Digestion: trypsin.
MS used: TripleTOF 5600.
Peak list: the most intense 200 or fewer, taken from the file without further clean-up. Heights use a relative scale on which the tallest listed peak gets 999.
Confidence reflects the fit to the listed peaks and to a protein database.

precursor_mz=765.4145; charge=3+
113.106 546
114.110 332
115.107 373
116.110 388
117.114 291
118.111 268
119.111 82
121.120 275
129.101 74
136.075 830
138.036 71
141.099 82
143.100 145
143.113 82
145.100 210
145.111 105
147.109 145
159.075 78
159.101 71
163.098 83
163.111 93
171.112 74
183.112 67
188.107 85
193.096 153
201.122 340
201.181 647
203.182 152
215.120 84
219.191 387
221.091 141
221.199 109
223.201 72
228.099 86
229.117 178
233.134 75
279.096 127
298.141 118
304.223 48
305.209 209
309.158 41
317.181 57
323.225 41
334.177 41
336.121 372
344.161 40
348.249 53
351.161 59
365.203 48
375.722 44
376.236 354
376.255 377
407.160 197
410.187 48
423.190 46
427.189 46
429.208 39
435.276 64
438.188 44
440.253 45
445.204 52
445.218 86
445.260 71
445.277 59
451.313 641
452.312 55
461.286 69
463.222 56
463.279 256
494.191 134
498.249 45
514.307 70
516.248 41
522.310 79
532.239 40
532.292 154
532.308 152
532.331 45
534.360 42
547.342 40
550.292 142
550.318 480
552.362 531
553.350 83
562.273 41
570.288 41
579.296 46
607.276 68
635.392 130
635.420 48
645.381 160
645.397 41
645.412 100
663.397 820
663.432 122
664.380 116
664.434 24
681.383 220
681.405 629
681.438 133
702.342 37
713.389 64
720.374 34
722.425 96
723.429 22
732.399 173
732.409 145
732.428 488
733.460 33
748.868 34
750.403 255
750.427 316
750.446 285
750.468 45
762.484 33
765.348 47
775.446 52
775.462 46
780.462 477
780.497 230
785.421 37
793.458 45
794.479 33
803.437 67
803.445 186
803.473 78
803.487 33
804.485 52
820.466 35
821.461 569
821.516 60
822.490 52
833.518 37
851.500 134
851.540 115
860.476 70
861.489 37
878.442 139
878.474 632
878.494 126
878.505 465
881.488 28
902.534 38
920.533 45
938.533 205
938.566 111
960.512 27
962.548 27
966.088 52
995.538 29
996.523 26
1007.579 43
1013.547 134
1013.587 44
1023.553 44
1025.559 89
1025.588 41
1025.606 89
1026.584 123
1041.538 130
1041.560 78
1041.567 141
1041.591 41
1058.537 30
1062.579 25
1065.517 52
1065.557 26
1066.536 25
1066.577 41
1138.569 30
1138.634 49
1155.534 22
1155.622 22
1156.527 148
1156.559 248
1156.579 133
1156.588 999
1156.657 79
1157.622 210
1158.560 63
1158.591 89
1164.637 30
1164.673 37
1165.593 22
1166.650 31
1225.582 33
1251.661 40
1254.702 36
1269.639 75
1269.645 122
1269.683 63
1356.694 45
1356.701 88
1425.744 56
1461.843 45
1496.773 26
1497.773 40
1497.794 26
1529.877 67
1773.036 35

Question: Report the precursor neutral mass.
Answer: Using (m/z − 1.00728) × 3, the mass is 2293.222 Da.

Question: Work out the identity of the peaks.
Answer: 451.313 [y1], 552.362 [y2], 681.405 [y3], 780.462 [y4], 851.500 [y5], 938.533 [y6], 1025.559 [y7], 1138.634 [y8], 376.255 [b1], 463.279 [b2], 550.318 [b3], 663.397 [b4], 750.427 [b5], 821.461 [b6], 878.494 [b7], 1041.560 [b8], 1156.579 [b9], 1269.645 [b10], 1356.701 [b11], 534.360 [y2-H2O], 664.380 [y3-NH3], 920.533 [y6-H2O], 1007.579 [y7-H2O], 445.277 [b2-H2O], 532.308 [b3-H2O], 645.381 [b4-H2O], 732.428 [b5-H2O], 803.445 [b6-H2O], 860.476 [b7-H2O], 1023.553 [b8-H2O], 1138.569 [b9-H2O], 1251.661 [b10-H2O], 1496.773 [b13-H2O], 348.249 [a1], 435.276 [a2], 522.310 [a3], 1013.547 [a8], 136.075 [Imm-Y], 305.209 [whole tag], 113.106 [reporter ion], 114.110 [reporter ion], 115.107 [reporter ion], 116.110 [reporter ion], 117.114 [reporter ion], 118.111 [reporter ion], 119.111 [reporter ion], 121.120 [reporter ion], 1497.773 [b13-H2O isotope]

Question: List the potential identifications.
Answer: (+304.21)-ASSLSAGYDLSSAVETK(+304.21) (prob. 0.99)

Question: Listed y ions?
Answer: y1, y2, y3, y4, y5, y6, y7 and y8.

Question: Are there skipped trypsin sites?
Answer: None present.

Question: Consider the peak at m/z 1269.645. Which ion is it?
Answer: m/z 1269.645 is assigned as b10, that is, the first 10 residues (ASSLSAGYDL), charge 1+.

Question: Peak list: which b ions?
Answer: b1, b2, b3, b4, b5, b6, b7, b8, b9, b10 and b11.